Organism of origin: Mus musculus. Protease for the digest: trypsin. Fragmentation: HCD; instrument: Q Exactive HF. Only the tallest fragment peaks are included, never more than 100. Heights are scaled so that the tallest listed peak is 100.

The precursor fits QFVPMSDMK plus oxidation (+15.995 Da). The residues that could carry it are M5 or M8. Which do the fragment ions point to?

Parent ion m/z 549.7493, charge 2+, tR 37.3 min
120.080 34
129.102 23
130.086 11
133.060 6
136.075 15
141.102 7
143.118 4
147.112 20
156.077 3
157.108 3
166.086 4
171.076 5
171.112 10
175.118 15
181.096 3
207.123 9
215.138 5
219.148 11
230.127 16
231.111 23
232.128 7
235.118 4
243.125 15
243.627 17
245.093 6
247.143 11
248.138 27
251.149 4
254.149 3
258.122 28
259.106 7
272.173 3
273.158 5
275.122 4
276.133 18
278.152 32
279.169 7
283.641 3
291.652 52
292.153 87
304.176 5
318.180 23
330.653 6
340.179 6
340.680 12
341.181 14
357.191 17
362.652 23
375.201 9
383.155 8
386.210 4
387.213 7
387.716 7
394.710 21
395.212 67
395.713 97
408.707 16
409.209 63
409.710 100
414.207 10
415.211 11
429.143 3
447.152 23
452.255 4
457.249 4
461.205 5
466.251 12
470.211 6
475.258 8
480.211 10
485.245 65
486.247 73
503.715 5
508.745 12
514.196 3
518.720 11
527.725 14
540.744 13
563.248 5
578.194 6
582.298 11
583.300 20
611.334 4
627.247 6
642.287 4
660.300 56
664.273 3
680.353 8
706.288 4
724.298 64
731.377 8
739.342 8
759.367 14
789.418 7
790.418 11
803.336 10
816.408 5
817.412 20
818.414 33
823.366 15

Site: M5. Peptide: QFVPM(ox)SDMK. There is a fit between y2 at 278.152 and y4 at 480.211 and M5, and none between y2 at 278.152 and y4 at 480.211 and M8.

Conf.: near certain, 99%
Fragment annotation: 147.112 y1 +K, 278.152 y2 +M, 480.211 y4 +SD, 627.247 y5 +M(ox), 724.298 y6 +P, 362.652 y6++, 823.366 y7 +V, 276.133 b2 +QF, 375.201 b3 +V, 129.102 y1-H2O, 130.086 y1-NH3, 563.248 y5-CH4SO, 660.300 y6-CH4SO, 706.288 y6-H2O, 330.653 y6-CH4SO++, 759.367 y7-CH4SO, 258.122 b2-H2O, 259.106 b2-NH3, 357.191 b3-H2O, 803.336 b7-H2O, 248.138 a2, 540.744 p-H2O++, 447.152 internal PM(ox)SD, 578.194 internal PM(ox)SDM, 120.080 imm. F